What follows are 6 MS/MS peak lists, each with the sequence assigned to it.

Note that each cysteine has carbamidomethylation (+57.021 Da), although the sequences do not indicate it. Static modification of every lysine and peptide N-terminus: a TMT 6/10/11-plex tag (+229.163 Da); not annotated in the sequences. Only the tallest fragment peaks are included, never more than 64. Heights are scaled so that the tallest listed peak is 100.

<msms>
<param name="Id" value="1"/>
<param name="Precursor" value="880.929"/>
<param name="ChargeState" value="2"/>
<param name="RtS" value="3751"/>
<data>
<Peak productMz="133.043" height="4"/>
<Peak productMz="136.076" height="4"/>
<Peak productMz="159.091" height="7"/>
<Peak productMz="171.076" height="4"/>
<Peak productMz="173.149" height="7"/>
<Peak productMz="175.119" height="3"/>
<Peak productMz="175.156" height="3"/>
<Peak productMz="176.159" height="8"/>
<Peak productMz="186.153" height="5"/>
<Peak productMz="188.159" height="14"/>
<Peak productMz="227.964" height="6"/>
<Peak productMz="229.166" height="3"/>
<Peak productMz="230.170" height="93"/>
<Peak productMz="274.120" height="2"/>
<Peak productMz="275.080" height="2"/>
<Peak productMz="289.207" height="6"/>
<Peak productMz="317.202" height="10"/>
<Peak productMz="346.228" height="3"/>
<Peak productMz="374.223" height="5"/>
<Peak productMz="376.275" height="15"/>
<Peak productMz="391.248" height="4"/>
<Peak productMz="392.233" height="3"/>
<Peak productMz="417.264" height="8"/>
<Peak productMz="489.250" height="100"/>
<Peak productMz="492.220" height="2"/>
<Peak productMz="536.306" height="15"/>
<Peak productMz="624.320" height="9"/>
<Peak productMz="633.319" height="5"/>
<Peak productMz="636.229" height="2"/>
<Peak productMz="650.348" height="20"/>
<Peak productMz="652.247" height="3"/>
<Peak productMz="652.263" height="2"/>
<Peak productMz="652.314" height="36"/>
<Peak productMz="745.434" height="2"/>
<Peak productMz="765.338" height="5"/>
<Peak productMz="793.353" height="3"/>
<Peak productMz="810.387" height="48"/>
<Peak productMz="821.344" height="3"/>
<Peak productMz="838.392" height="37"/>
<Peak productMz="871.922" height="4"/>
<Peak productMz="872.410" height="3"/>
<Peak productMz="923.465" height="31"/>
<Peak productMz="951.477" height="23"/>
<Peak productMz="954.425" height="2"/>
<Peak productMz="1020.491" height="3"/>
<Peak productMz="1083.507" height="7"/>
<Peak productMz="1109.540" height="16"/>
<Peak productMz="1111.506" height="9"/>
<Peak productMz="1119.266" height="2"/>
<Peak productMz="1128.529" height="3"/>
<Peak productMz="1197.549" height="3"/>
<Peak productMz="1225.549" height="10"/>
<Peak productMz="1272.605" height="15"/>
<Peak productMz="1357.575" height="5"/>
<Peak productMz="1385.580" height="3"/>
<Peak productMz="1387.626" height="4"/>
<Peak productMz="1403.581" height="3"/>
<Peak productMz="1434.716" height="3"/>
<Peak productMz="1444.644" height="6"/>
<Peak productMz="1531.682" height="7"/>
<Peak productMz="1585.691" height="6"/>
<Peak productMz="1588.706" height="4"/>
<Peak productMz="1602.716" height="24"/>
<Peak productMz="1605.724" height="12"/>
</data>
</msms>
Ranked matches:
* SGDYWLCNCK [confident]
Molecular formula: C71[13C]8H119N17[15N]2O22S2
Explained intensity: 71%
Bond coverage: 9 of 9
What each peak is: 376.275 = y1; 536.306 = y2; 650.348 = y3; 923.465 = y5; 1109.540 = y6; 1272.605 = y7; 1387.626 = y8; 1444.644 = y9; 317.202 = b1; 374.223 = b2; 489.250 = b3; 652.314 = b4; 838.392 = b5; 951.477 = b6; 1111.506 = b7; 1225.549 = b8; 1385.580 = b9; 633.319 = y3-NH3; 793.353 = y4-NH3; 289.207 = a1; 346.228 = a2; 624.320 = a4; 1083.507 = a7; 1197.549 = a8; 871.922 = p-H2O++; 872.410 = p-NH3++; 274.120 = LC internal; 275.080 = CN internal; 133.043 = C(cam) immonium; 136.076 = Y immonium; 159.091 = W immonium; 230.170 = tag ion

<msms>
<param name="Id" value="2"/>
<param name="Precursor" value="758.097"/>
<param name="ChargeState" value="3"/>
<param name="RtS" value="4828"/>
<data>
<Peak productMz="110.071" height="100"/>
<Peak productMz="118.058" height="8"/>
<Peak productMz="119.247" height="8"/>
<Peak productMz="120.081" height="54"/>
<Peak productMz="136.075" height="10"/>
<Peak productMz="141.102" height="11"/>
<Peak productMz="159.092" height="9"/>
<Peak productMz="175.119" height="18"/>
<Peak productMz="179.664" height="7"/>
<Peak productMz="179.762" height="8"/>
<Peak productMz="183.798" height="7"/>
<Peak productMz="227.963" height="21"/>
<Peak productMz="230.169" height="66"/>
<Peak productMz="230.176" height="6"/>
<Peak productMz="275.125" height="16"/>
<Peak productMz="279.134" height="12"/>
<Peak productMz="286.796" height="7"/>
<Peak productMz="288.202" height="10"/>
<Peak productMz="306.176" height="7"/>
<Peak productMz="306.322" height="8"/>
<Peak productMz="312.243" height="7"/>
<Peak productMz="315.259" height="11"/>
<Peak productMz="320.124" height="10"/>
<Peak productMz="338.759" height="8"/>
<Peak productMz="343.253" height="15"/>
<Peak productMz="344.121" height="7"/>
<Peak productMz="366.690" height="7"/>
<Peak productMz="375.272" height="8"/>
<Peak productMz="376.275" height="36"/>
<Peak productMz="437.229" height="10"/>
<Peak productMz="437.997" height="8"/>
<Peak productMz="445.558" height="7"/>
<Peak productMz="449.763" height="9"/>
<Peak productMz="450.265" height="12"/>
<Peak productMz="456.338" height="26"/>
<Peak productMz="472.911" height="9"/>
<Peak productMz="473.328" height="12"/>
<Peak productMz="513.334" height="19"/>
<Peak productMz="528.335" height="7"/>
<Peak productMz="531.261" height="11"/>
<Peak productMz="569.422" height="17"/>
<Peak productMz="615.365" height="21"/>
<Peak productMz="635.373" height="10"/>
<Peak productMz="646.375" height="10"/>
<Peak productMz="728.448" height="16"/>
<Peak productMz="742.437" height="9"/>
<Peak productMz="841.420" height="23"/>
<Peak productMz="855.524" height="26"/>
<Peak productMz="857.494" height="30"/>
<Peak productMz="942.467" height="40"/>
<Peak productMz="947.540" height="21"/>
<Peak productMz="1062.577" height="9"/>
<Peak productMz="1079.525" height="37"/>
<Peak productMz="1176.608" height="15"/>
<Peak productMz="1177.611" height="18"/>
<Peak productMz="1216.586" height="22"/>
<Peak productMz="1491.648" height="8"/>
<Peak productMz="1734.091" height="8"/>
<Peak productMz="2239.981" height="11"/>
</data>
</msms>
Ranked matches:
* LANSIEFGDQILTQHK [confident]
Molecular formula: C96[13C]8H168N24[15N]2O30
Explained intensity: 46%
Bond coverage: 10 of 15
What each peak is: 376.275 = y1; 513.334 = y2; 742.437 = y4; 855.524 = y5; 343.253 = b1; 528.335 = b3; 615.365 = b4; 728.448 = b5; 857.494 = b6; 1176.608 = b9; 315.259 = a1; 320.124 = FGD internal; 110.071 = H immonium; 120.081 = F immonium; 230.169 = tag ion; 1177.611 = b9 M+1

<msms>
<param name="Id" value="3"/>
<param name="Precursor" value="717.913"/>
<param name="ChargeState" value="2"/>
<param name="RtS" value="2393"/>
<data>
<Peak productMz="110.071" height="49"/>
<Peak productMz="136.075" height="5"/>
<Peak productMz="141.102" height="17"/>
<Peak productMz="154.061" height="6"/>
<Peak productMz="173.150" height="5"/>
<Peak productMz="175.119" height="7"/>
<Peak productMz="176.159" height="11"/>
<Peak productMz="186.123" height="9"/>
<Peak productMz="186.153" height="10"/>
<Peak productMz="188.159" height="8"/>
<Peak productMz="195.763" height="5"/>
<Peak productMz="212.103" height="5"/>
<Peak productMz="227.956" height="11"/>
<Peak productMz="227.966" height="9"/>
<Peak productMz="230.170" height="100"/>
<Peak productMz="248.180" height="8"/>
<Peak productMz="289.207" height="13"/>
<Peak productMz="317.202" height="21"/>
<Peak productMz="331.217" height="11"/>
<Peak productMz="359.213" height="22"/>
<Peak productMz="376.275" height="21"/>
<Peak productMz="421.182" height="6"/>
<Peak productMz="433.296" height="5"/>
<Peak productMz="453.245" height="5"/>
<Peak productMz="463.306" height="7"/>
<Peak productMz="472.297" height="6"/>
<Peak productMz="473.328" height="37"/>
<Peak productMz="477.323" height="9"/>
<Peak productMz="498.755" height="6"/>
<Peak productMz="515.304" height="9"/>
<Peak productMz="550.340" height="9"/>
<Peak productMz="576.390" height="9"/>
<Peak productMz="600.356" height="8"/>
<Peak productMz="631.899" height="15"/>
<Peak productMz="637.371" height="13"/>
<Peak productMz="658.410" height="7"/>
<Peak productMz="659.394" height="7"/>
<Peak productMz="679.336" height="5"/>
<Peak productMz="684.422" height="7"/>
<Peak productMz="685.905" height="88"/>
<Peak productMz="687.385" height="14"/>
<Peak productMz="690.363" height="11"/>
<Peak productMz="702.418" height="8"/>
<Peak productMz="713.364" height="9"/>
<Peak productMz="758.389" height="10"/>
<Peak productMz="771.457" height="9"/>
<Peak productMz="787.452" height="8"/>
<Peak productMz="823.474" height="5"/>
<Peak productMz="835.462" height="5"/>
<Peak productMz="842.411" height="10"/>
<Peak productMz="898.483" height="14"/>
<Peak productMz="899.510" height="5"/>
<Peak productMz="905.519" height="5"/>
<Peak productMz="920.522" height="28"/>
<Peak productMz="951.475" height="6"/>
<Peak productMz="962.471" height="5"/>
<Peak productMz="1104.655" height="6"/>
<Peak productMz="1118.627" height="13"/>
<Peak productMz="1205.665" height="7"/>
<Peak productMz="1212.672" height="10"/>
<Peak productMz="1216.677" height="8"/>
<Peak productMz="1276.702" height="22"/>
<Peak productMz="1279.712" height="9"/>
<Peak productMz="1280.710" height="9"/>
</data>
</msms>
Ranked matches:
* SPTPSVSSSK [confident]
Molecular formula: C56[13C]8H109N13[15N]2O21
Explained intensity: 28%
Bond coverage: 7 of 9
What each peak is: 376.275 = y1; 463.306 = y2; 550.340 = y3; 637.371 = y4; 823.474 = y6; 920.522 = y7; 1118.627 = y9; 317.202 = b1; 515.304 = b3; 289.207 = a1; 230.170 = tag ion

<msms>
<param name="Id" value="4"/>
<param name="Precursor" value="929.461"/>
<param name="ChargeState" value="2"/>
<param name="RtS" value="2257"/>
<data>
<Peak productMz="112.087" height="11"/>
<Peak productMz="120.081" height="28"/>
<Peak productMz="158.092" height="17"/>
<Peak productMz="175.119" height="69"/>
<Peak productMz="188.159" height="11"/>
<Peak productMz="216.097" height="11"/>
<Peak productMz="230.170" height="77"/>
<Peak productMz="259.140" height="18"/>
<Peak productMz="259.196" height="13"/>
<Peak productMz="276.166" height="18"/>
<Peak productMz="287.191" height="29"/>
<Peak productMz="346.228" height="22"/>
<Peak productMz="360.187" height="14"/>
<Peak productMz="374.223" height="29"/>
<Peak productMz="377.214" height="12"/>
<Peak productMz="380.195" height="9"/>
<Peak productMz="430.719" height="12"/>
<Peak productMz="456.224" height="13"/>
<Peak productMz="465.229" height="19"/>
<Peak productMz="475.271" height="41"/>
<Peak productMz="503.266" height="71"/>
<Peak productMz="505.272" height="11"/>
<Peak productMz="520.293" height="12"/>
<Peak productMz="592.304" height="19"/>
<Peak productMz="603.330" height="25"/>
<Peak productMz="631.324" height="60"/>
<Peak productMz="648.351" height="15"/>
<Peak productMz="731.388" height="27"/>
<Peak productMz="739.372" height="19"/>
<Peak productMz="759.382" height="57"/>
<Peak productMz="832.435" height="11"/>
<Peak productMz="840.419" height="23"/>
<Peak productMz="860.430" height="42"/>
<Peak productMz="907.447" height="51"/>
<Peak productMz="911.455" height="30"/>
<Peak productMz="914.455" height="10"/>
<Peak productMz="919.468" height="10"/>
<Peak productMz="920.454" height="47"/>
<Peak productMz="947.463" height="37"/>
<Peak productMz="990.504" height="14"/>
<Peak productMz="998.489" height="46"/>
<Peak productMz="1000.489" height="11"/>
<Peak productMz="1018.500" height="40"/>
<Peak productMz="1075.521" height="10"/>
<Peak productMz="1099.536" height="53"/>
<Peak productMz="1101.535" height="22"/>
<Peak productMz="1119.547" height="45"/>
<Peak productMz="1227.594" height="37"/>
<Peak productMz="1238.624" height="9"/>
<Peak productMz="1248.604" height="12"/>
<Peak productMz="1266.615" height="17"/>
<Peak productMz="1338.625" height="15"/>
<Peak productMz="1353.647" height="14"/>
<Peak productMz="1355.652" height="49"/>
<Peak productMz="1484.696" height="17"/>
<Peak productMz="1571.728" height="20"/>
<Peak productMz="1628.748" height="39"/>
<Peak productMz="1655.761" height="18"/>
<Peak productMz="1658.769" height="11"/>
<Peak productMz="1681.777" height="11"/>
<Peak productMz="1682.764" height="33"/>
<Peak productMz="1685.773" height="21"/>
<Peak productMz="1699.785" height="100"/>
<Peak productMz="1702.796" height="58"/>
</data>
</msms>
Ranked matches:
* GSEQQTSATFSQTTR [confident]
Molecular formula: C73[13C]4H125N22[15N]O30
Explained intensity: 74%
Bond coverage: 14 of 14
What each peak is: 175.119 = y1; 276.166 = y2; 377.214 = y3; 505.272 = y4; 592.304 = y5; 739.372 = y6; 840.419 = y7; 911.455 = y8; 998.489 = y9; 1099.536 = y10; 1227.594 = y11; 1355.652 = y12; 1484.696 = y13; 1571.728 = y14; 287.191 = b1; 374.223 = b2; 503.266 = b3; 631.324 = b4; 759.382 = b5; 860.430 = b6; 947.463 = b7; 1018.500 = b8; 1119.547 = b9; 1266.615 = b10; 1353.647 = b11; 158.092 = y1-NH3; 259.140 = y2-NH3; 360.187 = y3-NH3; 1338.625 = y12-NH3; 1000.489 = b8-H2O; 1101.535 = b9-H2O; 1248.604 = b10-H2O; 259.196 = a1; 346.228 = a2; 475.271 = a3; 603.330 = a4; 731.388 = a5; 832.435 = a6; 919.468 = a7; 990.504 = a8; 1238.624 = a10; 920.454 = p-H2O++; 216.097 = SQ internal; 112.087 = R-NH3 immonium; 120.081 = F immonium; 230.170 = tag ion

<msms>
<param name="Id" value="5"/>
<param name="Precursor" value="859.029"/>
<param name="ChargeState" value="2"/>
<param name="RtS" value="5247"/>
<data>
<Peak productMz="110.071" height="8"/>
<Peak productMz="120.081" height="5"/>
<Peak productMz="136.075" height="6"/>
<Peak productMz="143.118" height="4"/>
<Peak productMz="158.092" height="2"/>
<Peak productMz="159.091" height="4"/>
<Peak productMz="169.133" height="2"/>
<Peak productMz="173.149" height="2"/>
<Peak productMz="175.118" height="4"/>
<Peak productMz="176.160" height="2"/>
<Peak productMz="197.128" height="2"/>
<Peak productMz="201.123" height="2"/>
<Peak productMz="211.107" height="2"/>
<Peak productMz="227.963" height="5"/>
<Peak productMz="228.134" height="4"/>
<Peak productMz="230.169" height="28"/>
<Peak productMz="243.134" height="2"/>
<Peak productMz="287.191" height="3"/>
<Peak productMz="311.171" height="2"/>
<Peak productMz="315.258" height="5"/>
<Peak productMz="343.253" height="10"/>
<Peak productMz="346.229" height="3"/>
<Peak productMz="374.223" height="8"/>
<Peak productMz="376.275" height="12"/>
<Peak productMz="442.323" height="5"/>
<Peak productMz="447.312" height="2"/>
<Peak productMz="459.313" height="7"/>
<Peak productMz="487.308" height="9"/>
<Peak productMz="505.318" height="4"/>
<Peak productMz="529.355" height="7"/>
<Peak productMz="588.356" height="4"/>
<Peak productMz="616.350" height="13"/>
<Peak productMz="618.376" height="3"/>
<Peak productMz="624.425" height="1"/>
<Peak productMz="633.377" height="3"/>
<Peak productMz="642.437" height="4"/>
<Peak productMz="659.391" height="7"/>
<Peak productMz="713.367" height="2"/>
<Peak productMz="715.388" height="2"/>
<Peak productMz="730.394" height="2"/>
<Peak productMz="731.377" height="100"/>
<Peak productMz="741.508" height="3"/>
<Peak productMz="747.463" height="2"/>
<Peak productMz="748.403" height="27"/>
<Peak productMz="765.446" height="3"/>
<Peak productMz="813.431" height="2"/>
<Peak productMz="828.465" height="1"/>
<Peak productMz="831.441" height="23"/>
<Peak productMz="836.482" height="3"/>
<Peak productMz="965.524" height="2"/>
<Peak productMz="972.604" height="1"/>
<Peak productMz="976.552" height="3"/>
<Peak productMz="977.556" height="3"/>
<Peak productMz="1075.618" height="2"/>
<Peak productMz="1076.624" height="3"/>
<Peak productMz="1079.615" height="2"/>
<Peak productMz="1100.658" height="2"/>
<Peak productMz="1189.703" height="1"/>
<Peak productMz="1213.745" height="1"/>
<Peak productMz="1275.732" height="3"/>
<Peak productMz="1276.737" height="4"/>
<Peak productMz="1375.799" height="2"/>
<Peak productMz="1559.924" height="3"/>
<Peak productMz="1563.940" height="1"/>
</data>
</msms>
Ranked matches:
* LVSIVTEQLEK [fairly confident]
* LVSIVTELQEK [doubtful]
Molecular formula: C72[13C]8H139N15[15N]2O23
Explained intensity: 26%
Bond coverage: 7 of 10
What each peak is (best match): 376.275 = y1; 505.318 = y2; 976.552 = y6; 1075.618 = y7; 1275.732 = y9; 343.253 = b1; 442.323 = b2; 529.355 = b3; 642.437 = b4; 741.508 = b5; 487.308 = y2-H2O; 624.425 = b4-H2O; 315.258 = a1; 230.169 = tag ion; 977.556 = y6 M+1; 1276.737 = y9 M+1

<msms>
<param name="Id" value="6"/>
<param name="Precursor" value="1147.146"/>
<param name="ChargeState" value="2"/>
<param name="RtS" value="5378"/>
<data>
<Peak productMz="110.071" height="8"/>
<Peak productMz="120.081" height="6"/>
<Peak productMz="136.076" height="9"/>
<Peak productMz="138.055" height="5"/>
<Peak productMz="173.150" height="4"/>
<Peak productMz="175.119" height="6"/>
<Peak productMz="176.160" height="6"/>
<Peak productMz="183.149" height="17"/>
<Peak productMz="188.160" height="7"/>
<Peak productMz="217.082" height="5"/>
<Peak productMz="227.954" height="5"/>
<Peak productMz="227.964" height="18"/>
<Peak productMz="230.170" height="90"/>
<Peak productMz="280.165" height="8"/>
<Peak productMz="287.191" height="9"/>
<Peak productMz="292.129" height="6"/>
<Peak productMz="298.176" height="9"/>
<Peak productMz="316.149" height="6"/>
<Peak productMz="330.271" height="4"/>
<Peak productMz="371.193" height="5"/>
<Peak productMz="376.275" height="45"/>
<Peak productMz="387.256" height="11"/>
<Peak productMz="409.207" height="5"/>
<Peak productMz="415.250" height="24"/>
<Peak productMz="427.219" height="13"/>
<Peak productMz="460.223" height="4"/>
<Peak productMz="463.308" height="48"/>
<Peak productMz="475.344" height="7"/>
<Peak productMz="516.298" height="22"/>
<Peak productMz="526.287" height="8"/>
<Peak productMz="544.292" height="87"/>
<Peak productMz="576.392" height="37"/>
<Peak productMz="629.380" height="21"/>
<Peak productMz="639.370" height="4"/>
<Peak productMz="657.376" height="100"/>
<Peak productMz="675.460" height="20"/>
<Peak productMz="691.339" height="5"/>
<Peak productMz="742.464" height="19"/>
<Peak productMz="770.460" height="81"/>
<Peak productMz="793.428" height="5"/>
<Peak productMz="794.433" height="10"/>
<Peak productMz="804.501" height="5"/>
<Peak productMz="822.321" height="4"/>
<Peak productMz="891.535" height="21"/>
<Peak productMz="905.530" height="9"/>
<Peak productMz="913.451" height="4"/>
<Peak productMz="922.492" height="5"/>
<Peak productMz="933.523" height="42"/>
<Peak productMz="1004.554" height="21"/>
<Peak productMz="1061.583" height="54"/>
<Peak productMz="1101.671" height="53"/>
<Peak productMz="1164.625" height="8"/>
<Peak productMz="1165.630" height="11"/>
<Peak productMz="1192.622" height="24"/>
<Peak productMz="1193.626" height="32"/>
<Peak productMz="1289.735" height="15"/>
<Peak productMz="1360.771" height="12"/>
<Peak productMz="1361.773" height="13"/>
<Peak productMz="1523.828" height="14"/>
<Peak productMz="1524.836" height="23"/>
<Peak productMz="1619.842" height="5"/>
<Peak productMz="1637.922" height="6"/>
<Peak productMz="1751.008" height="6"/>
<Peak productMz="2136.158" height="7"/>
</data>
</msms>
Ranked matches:
* GQELIYAGMPISEVLSK [confident]
Molecular formula: C98[13C]8H175N21[15N]2O30S
Explained intensity: 87%
Bond coverage: 15 of 16
What each peak is: 376.275 = y1; 463.308 = y2; 576.392 = y3; 675.460 = y4; 804.501 = y5; 891.535 = y6; 1101.671 = y8; 1289.735 = y10; 1360.771 = y11; 1523.828 = y12; 287.191 = b1; 415.250 = b2; 544.292 = b3; 657.376 = b4; 770.460 = b5; 933.523 = b6; 1004.554 = b7; 1061.583 = b8; 1192.622 = b9; 526.287 = b3-H2O; 639.370 = b4-H2O; 387.256 = a2; 516.298 = a3; 629.380 = a4; 742.464 = a5; 905.530 = a6; 1164.625 = a9; 217.082 = SE internal; 280.165 = PIS-H2O internal; 292.129 = YAG internal; 298.176 = PIS internal; 316.149 = SEV internal; 371.193 = QEL internal; 427.219 = PISE internal; 136.076 = Y immonium; 230.170 = tag ion; 1165.630 = a9 M+1; 1193.626 = b9 M+1; 1361.773 = y11 M+1; 1524.836 = y12 M+1

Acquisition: The sample was taken from Drosophila melanogaster. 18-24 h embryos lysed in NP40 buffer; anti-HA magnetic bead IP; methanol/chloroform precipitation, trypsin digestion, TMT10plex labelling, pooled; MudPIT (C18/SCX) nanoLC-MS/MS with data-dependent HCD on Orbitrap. Conditions of this sample: material: embryos; time: 18-24 h after egg laying; extract: anti-HA immunoprecipitation; mixed conditions: BRWD3-HA IP and Oregon-R control IP, 3 replicates each. Protein digestion was performed with trypsin. Instrument: Orbitrap Fusion; fragmentation: HCD.